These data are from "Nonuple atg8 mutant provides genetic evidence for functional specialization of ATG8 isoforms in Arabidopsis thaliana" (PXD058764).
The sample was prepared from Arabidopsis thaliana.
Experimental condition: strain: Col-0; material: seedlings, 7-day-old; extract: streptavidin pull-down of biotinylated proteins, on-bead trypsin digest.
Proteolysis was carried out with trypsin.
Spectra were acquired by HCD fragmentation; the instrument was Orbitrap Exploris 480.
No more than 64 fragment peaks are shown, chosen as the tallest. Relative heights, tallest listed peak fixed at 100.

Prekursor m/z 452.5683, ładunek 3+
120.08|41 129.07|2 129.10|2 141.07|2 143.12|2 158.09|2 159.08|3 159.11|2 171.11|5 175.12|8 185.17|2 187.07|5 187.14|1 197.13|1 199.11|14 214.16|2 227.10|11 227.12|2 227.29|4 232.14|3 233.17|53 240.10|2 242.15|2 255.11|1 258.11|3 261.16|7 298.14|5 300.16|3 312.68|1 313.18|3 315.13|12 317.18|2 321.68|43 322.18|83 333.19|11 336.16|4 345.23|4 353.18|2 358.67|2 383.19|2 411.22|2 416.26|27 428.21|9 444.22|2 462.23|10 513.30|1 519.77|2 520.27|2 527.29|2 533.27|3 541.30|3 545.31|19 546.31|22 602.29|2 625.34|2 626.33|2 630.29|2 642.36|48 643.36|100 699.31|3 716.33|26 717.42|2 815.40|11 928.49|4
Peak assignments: 175.12 y_1, 333.19 y_3, 462.23 y_4, 533.27 y_5, 602.29 y_6, 716.33 y_7, 358.67 y_7^2, 815.40 y_8, 928.49 y_9, 171.11 b_2, 300.16 b_3, 428.21 b_4, 541.30 b_5, 158.09 y_1-17, 444.22 y_4-18, 699.31 y_7-17, 519.77 y_10-18^2, 520.27 y_10-17^2, 143.12 a_2, 513.30 a_5
Assignment: LGEQLVNS(-18.01)AEGTR, 90%
PTMs: dehydration on S8; Mass error: -0.8 ppm; Measured neutral mass: 1354.683 Da; Order taken from the database: L1-G2, G11-T12